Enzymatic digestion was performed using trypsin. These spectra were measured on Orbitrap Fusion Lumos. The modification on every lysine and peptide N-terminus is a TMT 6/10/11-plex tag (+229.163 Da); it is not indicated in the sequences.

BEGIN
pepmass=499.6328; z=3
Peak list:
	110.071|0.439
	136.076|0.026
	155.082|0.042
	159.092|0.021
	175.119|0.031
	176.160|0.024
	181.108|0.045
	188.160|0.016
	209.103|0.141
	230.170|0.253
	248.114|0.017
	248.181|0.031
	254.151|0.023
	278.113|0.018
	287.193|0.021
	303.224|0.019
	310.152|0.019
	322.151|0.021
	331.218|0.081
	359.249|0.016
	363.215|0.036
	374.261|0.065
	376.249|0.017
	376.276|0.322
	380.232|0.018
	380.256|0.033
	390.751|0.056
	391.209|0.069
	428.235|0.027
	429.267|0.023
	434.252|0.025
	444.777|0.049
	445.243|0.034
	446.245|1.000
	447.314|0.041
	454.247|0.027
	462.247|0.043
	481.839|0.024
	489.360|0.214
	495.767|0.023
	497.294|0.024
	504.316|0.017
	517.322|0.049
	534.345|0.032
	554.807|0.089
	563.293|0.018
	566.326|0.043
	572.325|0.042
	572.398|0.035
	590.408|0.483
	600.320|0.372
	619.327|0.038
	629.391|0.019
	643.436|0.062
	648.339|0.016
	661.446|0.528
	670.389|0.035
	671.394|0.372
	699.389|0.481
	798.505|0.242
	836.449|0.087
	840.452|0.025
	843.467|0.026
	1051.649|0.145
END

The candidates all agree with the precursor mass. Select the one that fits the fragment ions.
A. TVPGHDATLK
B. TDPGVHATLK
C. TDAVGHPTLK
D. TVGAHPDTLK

B
The b and y ion matches total 7 for A, 12 for B, 7 for C and 5 for D.

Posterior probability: 0.99
Annotation: immonium H at 110.071, int(PG) at 155.082, int(HA-CO) at 181.108, int(HA) at 209.103, tag ion at 230.170, int(PGV) at 254.151, y3-NH3²⁺ at 287.193, a1 at 303.224, int(HAT) at 310.152, b1 at 331.218, y1-NH3 at 359.249, y1 at 376.276, y5-H2O²⁺ at 390.751, int(PGVH) at 391.209, b2-H2O at 428.235, b7-H2O²⁺ at 445.243, b2 at 446.245, b7²⁺ at 454.247, int(PGVHA) at 462.247, y2 at 489.360, b8-H2O²⁺ at 495.767, y8-H2O²⁺ at 517.322, int(PGVHAT) at 563.293, a4 at 572.325, y3-H2O at 572.398, y3 at 590.408, b4 at 600.320, y4-H2O at 643.436, y4 at 661.446, a5 at 671.394, b5 at 699.389, y5 at 798.505, b6 at 836.449, y8 at 1051.649